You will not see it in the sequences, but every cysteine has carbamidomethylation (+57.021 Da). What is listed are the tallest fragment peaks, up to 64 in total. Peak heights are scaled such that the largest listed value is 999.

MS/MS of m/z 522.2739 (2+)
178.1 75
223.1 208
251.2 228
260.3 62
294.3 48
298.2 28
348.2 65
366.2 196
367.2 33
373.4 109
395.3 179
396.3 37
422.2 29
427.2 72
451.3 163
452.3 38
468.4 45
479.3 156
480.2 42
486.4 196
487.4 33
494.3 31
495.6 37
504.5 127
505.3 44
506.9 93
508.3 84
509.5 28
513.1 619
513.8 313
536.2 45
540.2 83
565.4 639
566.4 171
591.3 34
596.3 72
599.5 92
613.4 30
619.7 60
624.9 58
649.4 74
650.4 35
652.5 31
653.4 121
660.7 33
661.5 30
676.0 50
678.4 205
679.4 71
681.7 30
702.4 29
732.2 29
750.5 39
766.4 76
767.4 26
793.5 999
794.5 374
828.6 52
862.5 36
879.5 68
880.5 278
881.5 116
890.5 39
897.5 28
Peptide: YSDLGLTFK - 99%
Modifications: none
Elemental formula: C49H74N10O15
Calculated monoisotopic mass: 1042.5335 Da
Error: -0.3 ppm
Explained intensity: 70%
Backbone bonds with an ion: 8 of 8
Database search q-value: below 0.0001
Interpreted peaks:
  223.1 a2
  251.2 b2
  294.3 y2
  348.2 b3-H2O
  366.2 b3
  367.2 b3 13C
  395.3 y3
  396.3 y3 13C
  451.3 a4
  479.3 b4
  480.2 b4 13C
  508.3 y4
  513.1 parent-H2O^2+
  536.2 b5
  565.4 y5
  566.4 y5 13C
  649.4 b6
  650.4 b6 13C
  661.5 y6-NH3
  678.4 y6
  679.4 y6 13C
  750.5 b7
  793.5 y7
  794.5 y7 13C
  862.5 y8-H2O
  879.5 b8-H2O
  880.5 y8
  881.5 y8 13C
  897.5 b8

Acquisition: The sample comes from Magallana gigas. Protease for the digest: trypsin. Fragment m/z values are accurate only to about 0.5.